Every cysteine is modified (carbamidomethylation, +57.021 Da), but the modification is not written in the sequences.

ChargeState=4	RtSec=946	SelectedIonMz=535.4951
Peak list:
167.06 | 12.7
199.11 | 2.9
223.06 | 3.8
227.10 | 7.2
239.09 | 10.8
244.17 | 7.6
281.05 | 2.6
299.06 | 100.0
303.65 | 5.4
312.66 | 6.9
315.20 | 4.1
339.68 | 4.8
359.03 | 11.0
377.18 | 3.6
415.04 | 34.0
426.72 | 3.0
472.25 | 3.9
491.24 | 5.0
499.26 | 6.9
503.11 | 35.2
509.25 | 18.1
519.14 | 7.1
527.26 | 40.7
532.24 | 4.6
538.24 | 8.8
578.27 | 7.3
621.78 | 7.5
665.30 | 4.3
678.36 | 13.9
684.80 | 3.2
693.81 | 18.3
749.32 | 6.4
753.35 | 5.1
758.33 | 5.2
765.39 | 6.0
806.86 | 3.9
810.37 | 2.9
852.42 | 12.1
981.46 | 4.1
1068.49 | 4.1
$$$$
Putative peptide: ERGPSPEGSSSSESSPEHAPK (confidence 0.99)
Elemental formula: C86H135N27O37; Theoretical neutral mass: 2137.9512 Da; Precursor mass error: +0.0 ppm; Share of listed intensity explained: 50%; Protein: Serine/arginine repetitive matrix protein 2 (Srrm2, Q8BTI8); Taxon: Mus musculus; Stretches of unproven order: E1-S5, P16-H18, P20-K21
Identified fragments: int(PE-CO) at 199.11, int(PE) at 227.10, y(2) at 244.17, b(6)-H2O^2+ at 303.65, b(6)^2+ at 312.66, y(3) at 315.20, y(6)^2+ at 339.68, b(7)^2+ at 377.18, y(8)^2+ at 426.72, y(9)^2+ at 491.24, a(5) at 499.26, b(5)-H2O at 509.25, b(5) at 527.26, y(16)^3+ at 538.24, y(11)^2+ at 578.27, y(12)^2+ at 621.78, y(13)^2+ at 665.30, y(6) at 678.36, y(14)-H2O^2+ at 684.80, y(14)^2+ at 693.81, y(15)-H2O^2+ at 749.32, b(7) at 753.35, y(15)^2+ at 758.33, y(7) at 765.39, y(16)^2+ at 806.86, b(8) at 810.37, y(8) at 852.42, y(9) at 981.46, y(10) at 1068.49

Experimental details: The sample was prepared from Mus musculus. Recorded for this sample: strain: Min6; material: pancreatic beta cell line cells; treatment: anti-Flag pull-down; extract: Flag immunoprecipitation eluate. Peptides were generated by digestion with trypsin. Fragmentation: HCD; instrument: Orbitrap Fusion Lumos.